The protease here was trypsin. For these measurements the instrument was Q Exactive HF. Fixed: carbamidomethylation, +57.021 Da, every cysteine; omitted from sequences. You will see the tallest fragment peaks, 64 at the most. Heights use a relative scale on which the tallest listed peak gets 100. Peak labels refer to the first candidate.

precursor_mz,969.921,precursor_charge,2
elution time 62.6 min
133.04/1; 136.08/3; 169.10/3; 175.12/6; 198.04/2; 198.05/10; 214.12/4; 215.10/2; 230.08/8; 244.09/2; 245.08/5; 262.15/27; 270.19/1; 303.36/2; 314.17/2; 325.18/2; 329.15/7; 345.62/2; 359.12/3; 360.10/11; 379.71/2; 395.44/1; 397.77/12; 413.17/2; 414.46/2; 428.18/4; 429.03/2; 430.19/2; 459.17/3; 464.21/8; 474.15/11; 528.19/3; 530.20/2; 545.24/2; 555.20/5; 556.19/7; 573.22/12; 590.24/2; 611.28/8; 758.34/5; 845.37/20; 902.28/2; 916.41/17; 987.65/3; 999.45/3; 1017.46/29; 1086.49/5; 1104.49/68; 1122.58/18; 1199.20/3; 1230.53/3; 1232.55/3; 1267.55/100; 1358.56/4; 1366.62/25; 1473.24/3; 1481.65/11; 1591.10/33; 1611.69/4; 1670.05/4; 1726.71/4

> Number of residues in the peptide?
Its length is 17 residues.

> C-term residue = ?
Arginine, R.

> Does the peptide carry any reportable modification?
No.

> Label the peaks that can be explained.
y1 175.12, y2 262.15, y4 464.21, y5 611.28, y6 758.34, y7 845.37, y8 916.41, y9 1017.46, y10 1104.49, y11 1267.55, y12 1366.62, y13 1481.65, b2 214.12, b3 329.15, b5 573.22, y9-H2O 999.45, y10-H2O 1086.49, b5-H2O 555.20, b5-NH3 556.19, int DV 215.10, int ND 230.08, int DE 245.08, int NDE 359.12, int DED 360.10, int DEDV 459.17, int NDED 474.15, imm(Y) 136.08

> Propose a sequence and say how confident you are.
VNDEDVYSTASFFSDSR, high

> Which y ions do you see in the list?
y1, y2, y4, y5, y6, y7, y8, y9, y10, y11, y12 and y13.